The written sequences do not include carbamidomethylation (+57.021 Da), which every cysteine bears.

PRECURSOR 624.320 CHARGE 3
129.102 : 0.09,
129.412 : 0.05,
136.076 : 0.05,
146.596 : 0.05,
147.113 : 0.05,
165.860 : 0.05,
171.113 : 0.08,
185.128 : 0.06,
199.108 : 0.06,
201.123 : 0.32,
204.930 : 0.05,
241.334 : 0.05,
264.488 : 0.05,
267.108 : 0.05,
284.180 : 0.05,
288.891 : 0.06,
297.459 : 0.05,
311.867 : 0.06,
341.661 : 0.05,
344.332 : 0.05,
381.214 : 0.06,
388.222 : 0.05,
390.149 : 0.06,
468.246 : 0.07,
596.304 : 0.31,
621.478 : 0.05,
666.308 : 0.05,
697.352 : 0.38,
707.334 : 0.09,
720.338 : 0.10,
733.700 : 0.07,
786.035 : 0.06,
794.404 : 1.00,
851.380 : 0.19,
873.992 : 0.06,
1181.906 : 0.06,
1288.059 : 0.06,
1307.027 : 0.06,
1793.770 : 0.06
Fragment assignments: y1 +K at 147.113; y3 +SF at 381.214; y4 +S at 468.246; y6 +GA at 596.304; y7 +T at 697.352; y8 +P at 794.404; b2 +LA at 185.128; b6 at 720.338; b7 +M at 851.380; y1-18 at 129.102; internal-PT-28 at 171.113; internal-PT at 199.108
Top candidate: LAMQEFMLLPTGASSFK (confidence 0.99)
Elemental formula: C85H135N19O24S2; Calculated monoisotopic mass: 1869.9369 Da; Intensity explained: 58%; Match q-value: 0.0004; Precursor neutral mass: 1869.938 Da

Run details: The digesting enzyme was trypsin. Measurements were performed with Q Exactive as the instrument.